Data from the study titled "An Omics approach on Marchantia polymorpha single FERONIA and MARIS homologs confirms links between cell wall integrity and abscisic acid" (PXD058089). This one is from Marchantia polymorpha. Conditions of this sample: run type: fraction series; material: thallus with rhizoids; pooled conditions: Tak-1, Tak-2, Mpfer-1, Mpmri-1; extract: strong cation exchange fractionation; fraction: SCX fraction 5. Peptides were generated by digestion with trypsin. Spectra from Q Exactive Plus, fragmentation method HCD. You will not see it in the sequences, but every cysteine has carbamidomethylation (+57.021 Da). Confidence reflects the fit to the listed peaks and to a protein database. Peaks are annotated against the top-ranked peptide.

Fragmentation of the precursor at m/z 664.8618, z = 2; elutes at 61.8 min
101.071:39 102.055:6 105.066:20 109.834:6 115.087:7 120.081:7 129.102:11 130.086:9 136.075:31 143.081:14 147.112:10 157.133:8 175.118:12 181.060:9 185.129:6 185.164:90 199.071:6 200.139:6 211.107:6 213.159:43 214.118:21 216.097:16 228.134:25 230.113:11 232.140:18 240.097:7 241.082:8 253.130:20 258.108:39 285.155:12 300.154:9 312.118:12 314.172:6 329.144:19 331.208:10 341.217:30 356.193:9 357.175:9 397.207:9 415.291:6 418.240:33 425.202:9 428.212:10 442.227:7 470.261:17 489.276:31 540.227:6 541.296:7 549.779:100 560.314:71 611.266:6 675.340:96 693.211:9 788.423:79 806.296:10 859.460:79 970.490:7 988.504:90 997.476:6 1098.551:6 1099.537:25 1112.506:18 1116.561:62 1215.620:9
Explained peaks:
y1 +R: 175.118
y2 +G: 232.140
y3 +V: 331.208
y4 +S: 418.240
y5 +A: 489.276
y6 +A: 560.314
y7 +D: 675.340
y8 +L: 788.423
y9 +A: 859.460
y10 +E: 988.504
y11 +Q: 1116.561
y12 +V: 1215.620
b2 +IV: 213.159
b3 +Q: 341.217
b4 +E: 470.261
b5 +A: 541.296
y10-H2O: 970.490
y11-H2O: 1098.551
y11-NH3: 1099.537
y11-H2O(2+): 549.779
a2: 185.164
internal AA-CO: 115.087
internal AA: 143.081
internal AL-CO: 157.133
internal AL: 185.129
internal VQ-CO: 200.139
internal VQ: 228.134
internal AAS: 230.113
internal QE-H2O: 240.097
internal QE: 258.108
internal ALD: 300.154
internal EAL: 314.172
internal QEA: 329.144
internal VQE: 357.175
internal VQEA: 428.212
internal QEAL: 442.227
Q immonium: 101.071
E immonium: 102.055
Top hit: IVQEALDAASVGR
Confidence: 99%
PTMs: none
Calculated monoisotopic mass: 1327.7096 Da
Mass error: -0.4 ppm
Cleavages seen: 12 of 12
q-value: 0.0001
Precursor neutral mass: 1327.709 Da
Stretches of unproven order: none